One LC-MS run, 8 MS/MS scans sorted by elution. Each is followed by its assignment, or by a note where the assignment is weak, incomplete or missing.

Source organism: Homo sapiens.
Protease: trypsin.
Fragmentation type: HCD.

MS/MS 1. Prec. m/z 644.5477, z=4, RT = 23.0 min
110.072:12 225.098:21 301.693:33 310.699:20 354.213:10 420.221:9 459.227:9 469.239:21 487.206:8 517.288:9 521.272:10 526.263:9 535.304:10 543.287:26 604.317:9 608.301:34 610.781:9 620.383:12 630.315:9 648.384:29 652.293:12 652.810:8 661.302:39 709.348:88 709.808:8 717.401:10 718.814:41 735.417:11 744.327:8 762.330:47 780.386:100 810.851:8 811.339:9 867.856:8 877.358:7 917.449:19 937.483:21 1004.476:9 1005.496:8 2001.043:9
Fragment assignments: [(420.22, "y_4"), (521.27, "y_5 +T"), (608.30, "y_6 +S"), (709.35, "y_7 +T"), (780.39, "y_8 +A"), (917.45, "y_9 +H"), (459.23, "y_9^2"), (1004.48, "y_10 +S"), (610.78, "y_12^2 +TD"), (661.30, "y_13^2 +T"), (718.81, "y_14^2 +D"), (762.33, "y_15^2 +S"), (535.30, "b_4"), (648.38, "b_5 +I"), (735.42, "b_6 +S"), (937.48, "b_8 +SD"), (469.24, "b_8^2"), (526.26, "b_9^2 +N"), (652.29, "y_13-H2O^2"), (709.81, "y_14-H2O^2"), (810.85, "y_16-NH3^2"), (867.86, "y_17-H2O^2"), (517.29, "b_4-H2O"), (717.40, "b_6-H2O"), (225.10, "int(SH)"), (110.07, "imm H")]
Peptide candidates: {"RKYSISSDNSDTTDSHATSTSASR via the M+1 peak": 0.90}

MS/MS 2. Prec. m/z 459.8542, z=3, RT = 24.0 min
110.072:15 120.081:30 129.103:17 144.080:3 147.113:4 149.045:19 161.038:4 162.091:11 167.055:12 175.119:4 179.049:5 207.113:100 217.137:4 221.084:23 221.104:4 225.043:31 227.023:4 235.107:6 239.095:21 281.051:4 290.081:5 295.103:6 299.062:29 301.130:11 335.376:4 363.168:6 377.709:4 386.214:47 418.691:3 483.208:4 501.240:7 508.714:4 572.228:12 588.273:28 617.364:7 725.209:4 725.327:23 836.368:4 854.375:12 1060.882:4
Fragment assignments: [(175.12, "y_1 +R"), (386.21, "y_4 +GGP"), (501.24, "y_5 +D"), (588.27, "y_6 +S"), (725.33, "y_7 +H"), (363.17, "y_7^2"), (854.38, "y_8 +E"), (572.23, "y_10^2 +C(cam)Q(deam)"), (235.11, "b_2 +SF"), (836.37, "y_8-H2O"), (483.21, "y_9-H2O^2"), (207.11, "a_2"), (290.08, "int(C(cam)Q(deam))"), (110.07, "imm H"), (120.08, "imm F")]
Peptide candidates: {"SFC(cam)Q(deam)EHSDGGPR": 0.99}

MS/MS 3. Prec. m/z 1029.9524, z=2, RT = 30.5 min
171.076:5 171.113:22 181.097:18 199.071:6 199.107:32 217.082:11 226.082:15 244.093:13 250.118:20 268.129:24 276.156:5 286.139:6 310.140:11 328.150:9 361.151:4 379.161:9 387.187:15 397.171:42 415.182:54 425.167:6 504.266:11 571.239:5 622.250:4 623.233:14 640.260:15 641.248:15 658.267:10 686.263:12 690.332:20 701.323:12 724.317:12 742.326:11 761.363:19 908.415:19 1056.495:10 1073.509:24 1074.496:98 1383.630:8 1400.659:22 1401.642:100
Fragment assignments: [(276.16, "y_2 +EK"), (504.27, "y_4 +DL"), (690.33, "y_6 +GE"), (761.36, "y_7 +A"), (1074.50, "y_10 +PSQ(deam)"), (1401.64, "y_13 +PTE"), (701.32, "y_13^2"), (908.42, "y_17^2"), (244.09, "b_2 +NE"), (658.27, "b_6"), (1056.50, "y_10-H2O"), (1383.63, "y_13-H2O"), (226.08, "b_2-H2O"), (425.17, "b_4-NH3"), (640.26, "b_6-H2O"), (641.25, "b_6-NH3"), (171.11, "int(PT-CO)"), (181.10, "int(PT-H2O)"), (199.07, "int(SE-H2O)"), (199.11, "int(PT)"), (217.08, "int(SE)"), (268.13, "int(PTS-H2O)"), (286.14, "int(PTS)"), (310.14, "int(EPT-H2O)"), (328.15, "int(EPT)"), (415.18, "int(EPTS)"), (571.24, "int(PSQ(deam)AGE)")]
Peptide candidates: {"NEPTSEPTEPSQ(deam)AGEDLEK": 0.90}

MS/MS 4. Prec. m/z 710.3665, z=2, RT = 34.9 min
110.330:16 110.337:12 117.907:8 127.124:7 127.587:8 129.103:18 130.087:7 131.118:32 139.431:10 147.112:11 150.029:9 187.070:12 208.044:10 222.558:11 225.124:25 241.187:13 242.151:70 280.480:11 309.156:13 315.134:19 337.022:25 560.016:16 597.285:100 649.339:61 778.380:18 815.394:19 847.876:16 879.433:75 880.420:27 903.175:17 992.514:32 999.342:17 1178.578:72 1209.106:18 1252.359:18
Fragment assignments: [(147.11, "y_1 +K"), (649.34, "y_6"), (778.38, "y_7 +E"), (879.43, "y_8 +T"), (992.51, "y_9 +I"), (1178.58, "y_11 +GQ(deam)"), (242.15, "b_2 +LQ"), (129.10, "y_1-H2O"), (130.09, "y_1-NH3"), (225.12, "b_2-NH3"), (315.13, "int(QGQ(deam))")]
Peptide candidates: {"LQGQ(deam)ITEGSNMIK": 0.80, "LQGQITEGSNMIK via the M+1 peak": 0.05}
Deamidation and a 13C precursor both add about 1 Da.

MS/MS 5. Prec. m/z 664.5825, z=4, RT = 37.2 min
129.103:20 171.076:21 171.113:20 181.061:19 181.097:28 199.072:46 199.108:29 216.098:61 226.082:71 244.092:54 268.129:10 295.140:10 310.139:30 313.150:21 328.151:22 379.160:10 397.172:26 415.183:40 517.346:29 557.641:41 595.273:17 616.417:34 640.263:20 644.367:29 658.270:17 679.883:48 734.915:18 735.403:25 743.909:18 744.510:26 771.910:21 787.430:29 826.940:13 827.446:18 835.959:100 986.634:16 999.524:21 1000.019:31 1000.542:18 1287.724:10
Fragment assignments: [(517.35, "y_4"), (616.42, "y_5 +V"), (744.51, "y_6 +K"), (986.63, "y_8 +LE"), (1287.72, "y_11 +GED"), (644.37, "y_11^2"), (679.88, "y_12^2 +A"), (743.91, "y_13^2 +Q"), (787.43, "y_14^2 +S"), (835.96, "y_15^2 +P"), (557.64, "y_15^3"), (999.52, "y_18^2 +PTE"), (244.09, "b_2 +NE"), (658.27, "b_6"), (129.10, "y_1-H2O"), (734.92, "y_13-H2O^2"), (735.40, "y_13-NH3^2"), (827.45, "y_15-NH3^2"), (226.08, "b_2-H2O"), (640.26, "b_6-H2O"), (216.10, "a_2"), (313.15, "a_3"), (171.11, "int(PT-CO)"), (181.10, "int(PT-H2O)"), (199.11, "int(PT)"), (310.14, "int(EPT-H2O)"), (328.15, "int(EPT)"), (415.18, "int(EPTS)"), (1000.02, "y_18^2 isotope")]
Peptide candidates: {"NEPTSEPTEPSQAGEDLEKVTLRK": 0.90}

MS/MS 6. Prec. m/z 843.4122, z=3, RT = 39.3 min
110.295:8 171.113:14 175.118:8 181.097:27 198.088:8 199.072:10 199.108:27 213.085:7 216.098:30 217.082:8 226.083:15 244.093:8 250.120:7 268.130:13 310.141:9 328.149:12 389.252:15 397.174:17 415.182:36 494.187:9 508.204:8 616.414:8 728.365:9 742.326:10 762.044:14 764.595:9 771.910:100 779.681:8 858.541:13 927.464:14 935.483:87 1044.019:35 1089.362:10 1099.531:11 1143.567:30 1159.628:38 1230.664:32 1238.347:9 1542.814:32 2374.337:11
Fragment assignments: [(175.12, "y_1 +R"), (389.25, "y_3 +TL"), (616.41, "y_5 +KV"), (858.54, "y_7 +LE"), (1159.63, "y_10 +GED"), (1230.66, "y_11 +A"), (1542.81, "y_14 +PSQ"), (771.91, "y_14^2"), (935.48, "y_17^2 +PTE"), (762.04, "y_21^3"), (244.09, "b_2 +NE"), (226.08, "b_2-H2O"), (216.10, "a_2"), (171.11, "int(PT-CO)"), (181.10, "int(PT-H2O)"), (199.07, "int(SE-H2O)"), (199.11, "int(PT)"), (217.08, "int(SE)"), (310.14, "int(EPT-H2O)"), (328.15, "int(EPT)"), (415.18, "int(EPTS)")]
Peptide candidates: {"NEPTSEPTEPSQAGEDLEKVTLR via the M+1 peak": 0.90}

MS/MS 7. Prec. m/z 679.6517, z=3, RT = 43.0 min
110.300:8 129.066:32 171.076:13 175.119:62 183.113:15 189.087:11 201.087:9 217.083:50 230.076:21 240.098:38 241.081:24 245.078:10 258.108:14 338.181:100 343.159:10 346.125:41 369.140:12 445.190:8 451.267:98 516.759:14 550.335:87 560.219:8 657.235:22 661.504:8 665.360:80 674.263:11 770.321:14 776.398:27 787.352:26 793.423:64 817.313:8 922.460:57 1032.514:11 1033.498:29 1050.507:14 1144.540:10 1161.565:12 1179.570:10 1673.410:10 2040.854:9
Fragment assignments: [(175.12, "y_1 +R"), (338.18, "y_2 +Y"), (451.27, "y_3 +L"), (550.34, "y_4 +V"), (665.36, "y_5 +D"), (793.42, "y_6 +Q"), (922.46, "y_7 +E"), (1050.51, "y_8 +Q"), (1179.57, "y_9 +Q(deam)"), (217.08, "b_2 +TD"), (346.13, "b_3 +E"), (445.19, "b_4 +V"), (560.22, "b_5 +D"), (674.26, "b_6 +N"), (787.35, "b_7 +L"), (776.40, "y_6-NH3"), (1032.51, "y_8-H2O"), (1033.50, "y_8-NH3"), (516.76, "y_8-H2O^2"), (1161.57, "y_9-H2O"), (657.24, "b_6-NH3"), (770.32, "b_7-NH3"), (189.09, "a_2"), (201.09, "int(AQ(deam))"), (230.08, "int(DN)"), (245.08, "int(DE)"), (258.11, "int(Q(deam)Q)"), (343.16, "int(DNL)")]
Peptide candidates: {"TDEVDNLAQ(deam)QEQDVLYR": 0.98}

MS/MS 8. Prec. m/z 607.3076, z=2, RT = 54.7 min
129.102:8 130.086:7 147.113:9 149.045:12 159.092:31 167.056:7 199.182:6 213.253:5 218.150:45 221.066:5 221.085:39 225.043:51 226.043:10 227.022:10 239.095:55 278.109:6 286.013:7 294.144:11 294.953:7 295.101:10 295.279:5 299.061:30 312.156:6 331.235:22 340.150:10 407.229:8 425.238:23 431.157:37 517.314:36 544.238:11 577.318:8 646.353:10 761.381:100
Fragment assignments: [(147.11, "y_1 +K"), (218.15, "y_2 +A"), (331.24, "y_3 +I"), (517.31, "y_4 +W"), (646.35, "y_5 +E"), (761.38, "y_6 +D"), (340.15, "b_3 +(pyro)-QDL"), (129.10, "y_1-H2O"), (130.09, "y_1-NH3"), (312.16, "a_3"), (431.16, "int(DEW)"), (544.24, "int(IDEW)"), (159.09, "imm W")]
Peptide candidates: {"(pyro)-QDLIDEWIAK": 0.99}